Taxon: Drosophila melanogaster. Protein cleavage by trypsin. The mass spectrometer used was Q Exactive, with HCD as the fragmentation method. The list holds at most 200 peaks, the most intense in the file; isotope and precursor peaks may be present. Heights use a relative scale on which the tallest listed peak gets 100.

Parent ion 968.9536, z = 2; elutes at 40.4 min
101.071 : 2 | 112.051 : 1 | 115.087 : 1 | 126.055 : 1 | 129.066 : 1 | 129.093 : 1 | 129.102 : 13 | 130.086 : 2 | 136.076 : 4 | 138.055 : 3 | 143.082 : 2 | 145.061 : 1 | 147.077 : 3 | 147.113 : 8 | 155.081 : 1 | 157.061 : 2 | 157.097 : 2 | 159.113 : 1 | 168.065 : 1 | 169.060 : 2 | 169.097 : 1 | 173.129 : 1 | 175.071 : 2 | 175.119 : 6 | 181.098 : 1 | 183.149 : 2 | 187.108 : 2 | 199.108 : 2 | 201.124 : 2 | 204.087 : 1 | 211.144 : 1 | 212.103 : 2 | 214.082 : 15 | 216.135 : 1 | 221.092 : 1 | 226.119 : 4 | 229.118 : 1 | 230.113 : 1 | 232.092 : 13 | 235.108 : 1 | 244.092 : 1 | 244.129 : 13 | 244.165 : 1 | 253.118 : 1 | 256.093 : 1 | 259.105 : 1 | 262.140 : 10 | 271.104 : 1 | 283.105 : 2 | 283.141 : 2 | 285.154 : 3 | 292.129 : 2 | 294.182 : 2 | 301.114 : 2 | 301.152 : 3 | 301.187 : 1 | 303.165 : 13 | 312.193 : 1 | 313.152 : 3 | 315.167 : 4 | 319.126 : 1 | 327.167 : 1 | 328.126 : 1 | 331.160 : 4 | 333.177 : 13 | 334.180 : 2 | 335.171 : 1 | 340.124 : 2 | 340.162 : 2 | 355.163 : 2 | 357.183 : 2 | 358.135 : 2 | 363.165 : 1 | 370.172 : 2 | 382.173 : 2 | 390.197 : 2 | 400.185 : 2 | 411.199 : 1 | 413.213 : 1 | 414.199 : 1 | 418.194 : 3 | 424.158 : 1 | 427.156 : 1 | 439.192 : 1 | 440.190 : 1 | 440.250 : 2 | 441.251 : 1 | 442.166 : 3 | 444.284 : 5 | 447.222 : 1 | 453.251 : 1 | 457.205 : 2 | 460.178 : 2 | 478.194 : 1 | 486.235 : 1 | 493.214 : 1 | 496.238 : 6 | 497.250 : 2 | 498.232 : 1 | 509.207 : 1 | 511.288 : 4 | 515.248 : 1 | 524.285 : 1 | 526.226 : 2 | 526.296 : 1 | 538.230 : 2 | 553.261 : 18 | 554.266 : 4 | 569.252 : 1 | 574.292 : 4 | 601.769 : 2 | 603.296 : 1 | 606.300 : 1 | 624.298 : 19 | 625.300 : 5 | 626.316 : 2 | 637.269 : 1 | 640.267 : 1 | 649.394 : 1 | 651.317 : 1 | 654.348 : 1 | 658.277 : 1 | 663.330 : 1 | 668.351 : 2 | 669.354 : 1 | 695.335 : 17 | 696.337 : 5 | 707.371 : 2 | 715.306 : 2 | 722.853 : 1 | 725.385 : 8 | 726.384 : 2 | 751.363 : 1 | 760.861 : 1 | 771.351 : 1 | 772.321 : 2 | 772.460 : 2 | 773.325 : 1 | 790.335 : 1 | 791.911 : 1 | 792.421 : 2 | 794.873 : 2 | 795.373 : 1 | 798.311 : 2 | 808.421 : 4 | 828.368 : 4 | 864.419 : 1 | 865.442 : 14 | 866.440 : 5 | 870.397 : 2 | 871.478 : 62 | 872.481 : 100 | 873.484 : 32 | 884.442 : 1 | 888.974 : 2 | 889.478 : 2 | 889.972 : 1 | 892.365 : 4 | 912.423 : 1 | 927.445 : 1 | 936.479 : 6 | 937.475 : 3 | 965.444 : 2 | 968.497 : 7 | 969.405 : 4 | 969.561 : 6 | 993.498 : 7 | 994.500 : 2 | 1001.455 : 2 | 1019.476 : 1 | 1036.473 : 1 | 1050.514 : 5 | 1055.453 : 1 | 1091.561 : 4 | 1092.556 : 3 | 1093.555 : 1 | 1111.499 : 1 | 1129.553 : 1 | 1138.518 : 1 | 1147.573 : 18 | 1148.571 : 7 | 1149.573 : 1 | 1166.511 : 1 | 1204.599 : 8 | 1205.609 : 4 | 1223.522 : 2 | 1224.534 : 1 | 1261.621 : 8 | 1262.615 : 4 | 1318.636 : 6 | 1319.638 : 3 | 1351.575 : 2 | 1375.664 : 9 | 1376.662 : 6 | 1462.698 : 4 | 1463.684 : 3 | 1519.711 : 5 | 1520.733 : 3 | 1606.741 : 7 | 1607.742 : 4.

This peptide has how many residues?
Residue count: 24.

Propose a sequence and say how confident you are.
* SSGVSGSGGGGPGGAGLAAGYADK (99%)

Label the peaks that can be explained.
y1 (147.113); y2 (262.140); y3 (333.177); y4 (496.238); y5 (553.261); y6 (624.298); y7 (695.335); y8 (808.421); y9 (865.442); y10 (936.479); y11 (993.498); y12 (1050.514); y13 (1147.573); y13(2+) (574.292); y14 (1204.599); y15 (1261.621); y16 (1318.636); y17 (1375.664); y18 (1462.698); y19 (1519.711); y20 (1606.741); b2 (175.071); b3 (232.092); b4 (331.160); b5 (418.194); b11 (790.335); y1-H2O (129.102); y1-NH3 (130.086); y2-H2O (244.129); y3-H2O (315.167); y13-H2O (1129.553); y20-H2O(2+) (794.873); b2-H2O (157.061); b3-H2O (214.082); b4-H2O (313.152); b5-H2O (400.185); b6-H2O (457.205); b9-H2O (658.277); b10-H2O (715.306); b11-H2O (772.321); a2 (147.077); a4 (303.165); a5 (390.197); internal GA-CO (101.071); internal AA-CO (115.087); internal GA (129.066); internal AA (143.082); internal SG (145.061); internal GP (155.081); internal GV (157.097); internal VS-CO (159.113); internal VS-H2O (169.097); internal VS (187.108); internal GGP (212.103); internal GY (221.092); internal YA (235.108); internal GSGG (259.105); internal PGGA (283.141); internal AGY (292.129); internal GVSG (301.152); internal PGGAG (340.162); internal AAGY (363.165); Imm-Y (136.076); y3 M+1 (334.180); y5 M+1 (554.266); y6 M+1 (625.300); y7 M+1 (696.337); b11-H2O M+1 (773.325); y20-H2O(2+) M+1 (795.373); y9 M+1 (866.440); y10 M+1 (937.475); y11 M+1 (994.500); y13 M+1 (1148.571); y13 M+2 (1149.573); y14 M+1 (1205.609); y15 M+1 (1262.615); y16 M+1 (1319.638); y17 M+1 (1376.662); y20 M+1 (1607.742)

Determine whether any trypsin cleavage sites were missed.
None present.